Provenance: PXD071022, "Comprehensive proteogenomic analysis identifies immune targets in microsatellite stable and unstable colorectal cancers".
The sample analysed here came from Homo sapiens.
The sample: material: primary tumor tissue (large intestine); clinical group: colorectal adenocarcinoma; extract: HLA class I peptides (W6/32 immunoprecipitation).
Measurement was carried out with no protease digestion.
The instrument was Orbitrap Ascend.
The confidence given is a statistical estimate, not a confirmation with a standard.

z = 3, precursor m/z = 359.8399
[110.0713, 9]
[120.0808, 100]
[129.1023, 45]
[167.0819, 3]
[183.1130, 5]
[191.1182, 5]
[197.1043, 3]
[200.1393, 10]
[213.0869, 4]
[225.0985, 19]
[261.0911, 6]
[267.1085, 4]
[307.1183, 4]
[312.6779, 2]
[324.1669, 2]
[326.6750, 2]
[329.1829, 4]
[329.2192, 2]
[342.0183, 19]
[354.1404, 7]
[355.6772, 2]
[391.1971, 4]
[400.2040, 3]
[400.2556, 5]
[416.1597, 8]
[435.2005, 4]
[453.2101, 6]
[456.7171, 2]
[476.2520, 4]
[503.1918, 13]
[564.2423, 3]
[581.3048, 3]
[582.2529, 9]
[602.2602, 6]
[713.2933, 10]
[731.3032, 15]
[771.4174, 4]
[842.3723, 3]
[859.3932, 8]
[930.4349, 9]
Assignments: y3 at 416.1597, y4 at 503.1918, y5 at 602.2602, y6 at 731.3032, y7 at 859.3932, y8 at 930.4349, b4 at 476.2520, b7(2+) at 400.2040, y2-18 at 261.0911, y6-18 at 713.2933, y7-17 at 842.3723, y8-18(2+) at 456.7171, a2 at 191.1182, internal-SH-28 at 197.1043, internal-AK at 200.1393, internal-SH at 225.0985, internal-HE at 267.1085, internal-VSH at 324.1669, internal-AKE at 329.1829, internal-SHE at 354.1404, internal-EVSH at 453.2101, imm H at 110.0713, imm F at 120.0808
Best candidate: FAKEVSHEM
Chance of being right: 99%
Other candidates: none
Modifications: none
Formula: C47H72N12O15S
Monoisotopic mass: 1076.4961 Da
Mass error: +1.7 ppm
Share of listed intensity explained: 68%
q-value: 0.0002
Precursor neutral mass: 1076.498 Da
Order not fixed by the main ion series: E8-M9